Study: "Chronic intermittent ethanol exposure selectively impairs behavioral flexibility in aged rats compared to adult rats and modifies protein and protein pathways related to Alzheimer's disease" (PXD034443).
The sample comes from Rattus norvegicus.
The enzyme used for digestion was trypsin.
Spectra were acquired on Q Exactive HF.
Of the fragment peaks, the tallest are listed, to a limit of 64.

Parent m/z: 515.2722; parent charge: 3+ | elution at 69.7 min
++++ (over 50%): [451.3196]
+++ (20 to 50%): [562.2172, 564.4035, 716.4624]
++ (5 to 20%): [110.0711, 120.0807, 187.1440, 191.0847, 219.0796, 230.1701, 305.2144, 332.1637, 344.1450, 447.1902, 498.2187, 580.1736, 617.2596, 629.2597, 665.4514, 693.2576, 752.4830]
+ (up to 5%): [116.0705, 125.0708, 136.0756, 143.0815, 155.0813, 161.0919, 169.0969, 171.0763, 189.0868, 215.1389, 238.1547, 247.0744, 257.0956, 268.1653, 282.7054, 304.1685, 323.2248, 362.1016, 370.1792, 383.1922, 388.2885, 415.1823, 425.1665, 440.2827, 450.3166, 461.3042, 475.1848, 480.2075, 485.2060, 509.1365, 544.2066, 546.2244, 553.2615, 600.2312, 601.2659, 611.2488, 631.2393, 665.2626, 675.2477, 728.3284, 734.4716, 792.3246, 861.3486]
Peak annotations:
451.3196 → y1 +K(+304.21)
564.4035 → y2 +L
282.7054 → y2^2+
665.4514 → y3 +T
752.4830 → y4 +S
219.0796 → b2 +M(+15.99)A
332.1637 → b3 +L
447.1902 → b4 +D
562.2172 → b5 +D
693.2576 → b6 +M
792.3246 → b7 +V
734.4716 → y4-18
155.0813 → b2-64
268.1653 → b3-64
383.1922 → b4-64
498.2187 → b5-64
544.2066 → b5-18
629.2597 → b6-64
675.2477 → b6-18
728.3284 → b7-64
861.3486 → b8-18
191.0847 → a2
304.1685 → a3
665.2626 → a6
161.0919 → int. ST-28
171.0763 → int. ST-18
187.1440 → int. TL-28
189.0868 → int. ST
215.1389 → int. TL
247.0744 → int. DM
344.1450 → int. LDD
362.1016 → int. DDM
415.1823 → int. ALDD
475.1848 → int. LDDM
305.2144 → whole tag
Plausible peptides:
- M(+15.99)ALDDMVSTLK(+304.21) (almost certain)
Monoisotopic mass: 1542.7958 Da | Precursor mass error: -0.7 ppm | Organism: Rattus norvegicus